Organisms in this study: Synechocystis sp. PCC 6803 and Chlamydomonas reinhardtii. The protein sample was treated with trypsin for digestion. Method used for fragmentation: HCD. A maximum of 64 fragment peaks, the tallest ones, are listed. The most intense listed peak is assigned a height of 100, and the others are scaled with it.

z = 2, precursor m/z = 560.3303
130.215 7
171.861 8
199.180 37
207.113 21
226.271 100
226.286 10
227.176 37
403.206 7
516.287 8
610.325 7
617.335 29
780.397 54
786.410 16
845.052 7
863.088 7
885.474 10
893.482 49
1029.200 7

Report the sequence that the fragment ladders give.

The uncharged mass of the precursor at m/z 560.3303 (2+) is 1118.646 Da.

Stepping through the y ions from the C-terminus, beginning from water plus a proton (19.018):
y? 403.206: +384.188 = an unread stretch
y? 516.287: +113.081 = L/I
y? 617.335: +101.048 = T
y? 780.397: +163.062 = Y
y? 893.482: +113.085 = L/I
MH+ - last y ion: 226.17 = a mass that would fit L/I + L/I

Putting the steps together: <226.17>LYTL<384.188>. This is not a full sequence. Mass does not tell L from I, so L stands for either.

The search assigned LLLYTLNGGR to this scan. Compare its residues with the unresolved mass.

226.17 Da is LL, whose residues add up to 226.168.
384.188 Da is NGGR, whose residues add up to 384.187.
Its calculated mass is 1118.645 Da, and the precursor gives 1118.646.

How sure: very strong
Ion assignments:
* 199.18 = a2
* 227.18 = b2
* 403.21 = y4
* 516.29 = y5
* 617.34 = y6
* 780.40 = y7
* 893.48 = y8